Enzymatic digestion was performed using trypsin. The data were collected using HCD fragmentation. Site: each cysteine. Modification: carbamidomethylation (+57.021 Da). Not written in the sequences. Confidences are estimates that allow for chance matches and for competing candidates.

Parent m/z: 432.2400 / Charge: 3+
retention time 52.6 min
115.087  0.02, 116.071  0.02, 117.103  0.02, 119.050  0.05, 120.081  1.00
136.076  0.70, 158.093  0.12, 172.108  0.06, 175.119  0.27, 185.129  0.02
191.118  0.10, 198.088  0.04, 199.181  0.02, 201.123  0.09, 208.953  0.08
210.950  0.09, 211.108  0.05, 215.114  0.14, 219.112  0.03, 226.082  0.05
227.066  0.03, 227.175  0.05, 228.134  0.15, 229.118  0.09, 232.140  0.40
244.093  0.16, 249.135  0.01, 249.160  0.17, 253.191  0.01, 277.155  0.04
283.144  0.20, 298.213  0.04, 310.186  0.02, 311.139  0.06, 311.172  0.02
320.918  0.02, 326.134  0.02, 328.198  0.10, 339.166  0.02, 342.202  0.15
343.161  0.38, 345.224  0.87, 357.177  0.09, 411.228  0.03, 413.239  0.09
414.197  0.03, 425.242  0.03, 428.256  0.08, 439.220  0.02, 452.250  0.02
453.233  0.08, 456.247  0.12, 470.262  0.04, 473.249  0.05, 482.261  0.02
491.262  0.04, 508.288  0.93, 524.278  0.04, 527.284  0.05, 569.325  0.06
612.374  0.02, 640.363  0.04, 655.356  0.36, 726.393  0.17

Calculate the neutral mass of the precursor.
1293.698 Da, where the mass equals 3 times (m/z − 1.00728).

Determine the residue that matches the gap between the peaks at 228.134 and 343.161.
Spacing 115.027 -> aspartate (D), residue mass 115.027.

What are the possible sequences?
- VQDILAFYLGR (0.90)

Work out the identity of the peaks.
120.08 immonium F, 136.08 immonium Y, 158.09 y1-NH3, 175.12 y1, 185.13 int(LA), 191.12 int(AF-CO), 199.18 int(IL-CO), 201.12 int(DI-CO), 211.11 b2-NH3, 215.11 y2-NH3, 219.11 int(AF), 227.18 int(IL), 228.13 b2, 229.12 int(DI), 232.14 y2, 244.09 int(QD), 249.16 int(YL-CO), 277.16 int(YL), 283.14 int(FY-CO), 298.21 int(ILA), 311.14 int(FY), 326.13 b3-NH3, 328.20 y3-NH3, 342.20 int(DIL), 343.16 b3, 345.22 y3, 357.18 int(QDI), 413.24 int(DILA), 439.22 b4-NH3, 456.25 b4, 470.26 int(QDIL), 491.26 y4-NH3, 508.29 y4, 569.33 b5, 612.37 a6, 640.36 b6, 655.36 y5, 726.39 y6

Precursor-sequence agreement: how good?
The deviation from the calculated m/z of 432.2433 is -7.7 ppm.

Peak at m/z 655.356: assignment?
The peak at m/z 655.356 comes from y5, that is, the last 5 residues (FYLGR), charge 1+.